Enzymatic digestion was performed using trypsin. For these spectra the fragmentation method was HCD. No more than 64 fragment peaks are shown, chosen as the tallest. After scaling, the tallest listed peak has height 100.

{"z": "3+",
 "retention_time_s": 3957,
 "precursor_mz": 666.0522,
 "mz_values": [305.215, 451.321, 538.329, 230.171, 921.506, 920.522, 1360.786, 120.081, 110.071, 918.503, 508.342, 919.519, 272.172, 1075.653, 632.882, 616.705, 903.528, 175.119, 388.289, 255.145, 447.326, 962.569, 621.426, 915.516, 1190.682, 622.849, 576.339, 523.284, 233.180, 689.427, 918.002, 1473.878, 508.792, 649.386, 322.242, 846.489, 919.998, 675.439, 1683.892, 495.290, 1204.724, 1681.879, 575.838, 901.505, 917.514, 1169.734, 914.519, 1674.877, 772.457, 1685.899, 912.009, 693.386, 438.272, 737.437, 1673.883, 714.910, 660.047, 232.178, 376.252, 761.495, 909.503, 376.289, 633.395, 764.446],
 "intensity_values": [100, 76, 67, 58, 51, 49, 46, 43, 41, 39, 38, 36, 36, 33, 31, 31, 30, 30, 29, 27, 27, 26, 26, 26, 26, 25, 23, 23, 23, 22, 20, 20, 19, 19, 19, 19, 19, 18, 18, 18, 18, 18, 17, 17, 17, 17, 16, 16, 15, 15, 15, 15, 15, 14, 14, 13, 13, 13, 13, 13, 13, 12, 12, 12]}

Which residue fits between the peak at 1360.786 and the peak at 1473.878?
The gap amounts to 113.092; the matching residue is leucine or isoleucine (L/I) at residue mass 113.084.

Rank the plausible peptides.
(tmtpro)-W(diox)IGLDLSNGK(tmtpro)PR
Conf.: very likely, 90%
Also possible: none

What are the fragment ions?
y1 +R = 175.119, y2 +P = 272.172, y4 +GK(tmtpro) = 761.495, y5²⁺ +N = 438.272, y6 +S = 962.569, y7 +L = 1075.653, y7²⁺ = 538.329, y8 +D = 1190.682, y10 +GL = 1360.786, y11 +I = 1473.878, y11²⁺ = 737.437, b1 +(tmtpro)-W(diox) = 523.284, b3 +IG = 693.386, b5 +LD = 921.506, y2-NH3 = 255.145, a1 = 495.290, p-H2O³⁺ = 660.047, cleaved tag = 305.215

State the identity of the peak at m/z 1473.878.
Peak at m/z 1473.878, assigned y11: the last 11 residues (IGLDLSNGKPR), charge 1+.

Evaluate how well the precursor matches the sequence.
By calculation the m/z is 666.0539, which means an error of -2.5 ppm.

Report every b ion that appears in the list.
b1, b3 and b5.